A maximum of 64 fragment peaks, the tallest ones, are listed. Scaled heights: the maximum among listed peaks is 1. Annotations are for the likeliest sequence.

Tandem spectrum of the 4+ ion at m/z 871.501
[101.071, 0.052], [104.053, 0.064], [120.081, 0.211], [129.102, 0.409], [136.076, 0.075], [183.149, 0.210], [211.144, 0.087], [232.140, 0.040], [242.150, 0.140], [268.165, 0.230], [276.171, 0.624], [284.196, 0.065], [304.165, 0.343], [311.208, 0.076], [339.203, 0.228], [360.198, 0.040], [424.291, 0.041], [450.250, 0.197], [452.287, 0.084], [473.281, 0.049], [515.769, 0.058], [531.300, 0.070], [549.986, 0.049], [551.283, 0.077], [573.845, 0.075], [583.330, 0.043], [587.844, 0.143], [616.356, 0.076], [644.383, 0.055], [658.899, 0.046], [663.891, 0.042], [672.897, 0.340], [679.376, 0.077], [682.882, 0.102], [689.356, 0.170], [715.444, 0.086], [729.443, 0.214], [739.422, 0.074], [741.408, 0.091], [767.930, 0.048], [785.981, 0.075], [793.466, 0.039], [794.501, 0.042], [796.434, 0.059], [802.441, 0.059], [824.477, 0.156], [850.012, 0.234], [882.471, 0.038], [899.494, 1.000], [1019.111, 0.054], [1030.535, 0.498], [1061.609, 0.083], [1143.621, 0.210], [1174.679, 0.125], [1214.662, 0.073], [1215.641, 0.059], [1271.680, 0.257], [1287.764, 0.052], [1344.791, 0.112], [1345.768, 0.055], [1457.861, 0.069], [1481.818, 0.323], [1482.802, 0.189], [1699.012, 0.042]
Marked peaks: 899.494: y8, 276.171: a2, 1030.535: y9, 129.102: a1, 304.165: b2, 1481.818: y14, 1271.680: y12, 268.165: internal PLG, 339.203: internal IQP, 120.081: imm F, 183.149: internal PL-28, 1143.621: y10, 450.250: y8(2+), 689.356: y6, 824.477: b15(2+), 242.150: internal IQ, 682.882: b12(2+), 741.408: y14(2+), 211.144: internal PL, 452.287: internal LIQP, 551.283: internal PPNLE, 679.376: internal PPNLEK, 739.422: b13(2+), 1214.662: y11, 284.196: internal IIG, 104.053: imm M, 802.441: y7, 796.434: y15-18(2+), 515.769: y9(2+), 101.071: imm Q, 473.281: y4, 583.330: internal PLGAIM, 232.140: y2, 360.198: y3, 882.471: y8-17
Possible identities:
1. (cam)-VFPPNLEKPTLAIIGLIQPLGAIMPISELQGR: 0.35
Neutral mass: 3481.975 Da

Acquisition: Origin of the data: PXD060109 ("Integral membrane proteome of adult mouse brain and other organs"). The origin of the sample is Mus musculus. Experimental condition: genotype: wild type; material: bladder; extract: integral membrane fraction (carbonate-extracted); time: adult. Proteolysis was carried out with trypsin.